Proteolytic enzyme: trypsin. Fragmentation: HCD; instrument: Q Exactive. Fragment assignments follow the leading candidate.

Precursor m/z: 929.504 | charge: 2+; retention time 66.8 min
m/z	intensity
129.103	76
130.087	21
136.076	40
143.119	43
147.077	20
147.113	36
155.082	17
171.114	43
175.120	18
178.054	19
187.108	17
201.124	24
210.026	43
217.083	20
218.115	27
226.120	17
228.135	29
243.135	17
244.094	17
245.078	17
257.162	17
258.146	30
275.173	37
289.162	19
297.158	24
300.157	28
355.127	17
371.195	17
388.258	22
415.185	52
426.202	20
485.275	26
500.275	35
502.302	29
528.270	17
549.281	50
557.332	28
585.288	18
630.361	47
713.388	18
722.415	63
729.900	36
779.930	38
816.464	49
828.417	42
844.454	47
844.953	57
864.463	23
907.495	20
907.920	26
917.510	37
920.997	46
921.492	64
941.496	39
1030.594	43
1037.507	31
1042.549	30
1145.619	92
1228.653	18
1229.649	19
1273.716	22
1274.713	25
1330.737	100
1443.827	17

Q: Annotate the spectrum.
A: y1+ = 147.113, y2+ = 275.173, y3+ = 388.258, y4+ = 502.302, y5+ = 630.361, y7+ = 816.464, y8+ = 917.510, y9+ = 1030.594, y10+ = 1145.619, y11+ = 1273.716, y12+ = 1330.737, b5+ = 528.270, b6+ = 585.288, b7+ = 713.388, b8+ = 828.417, b9+ = 941.496, b10+ = 1042.549, b12+ = 1228.653, y1-H2O+ = 129.103, y1-NH3+ = 130.087, y2-H2O+ = 257.162, y2-NH3+ = 258.146, y4-NH3+ = 485.275, a5+ = 500.275, prec-NH3++ = 920.997, prec-NH3++ iso1 = 921.492, b12+ iso1 = 1229.649, y11+ iso1 = 1274.713

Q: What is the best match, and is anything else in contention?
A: ALEDVGKDLTSVQNLQK
Chance of being right: 0.95
Other contenders: ALDEVGKDLTSVQNLQK (0.05)
The peaks leave doubt about the order of one residue pair.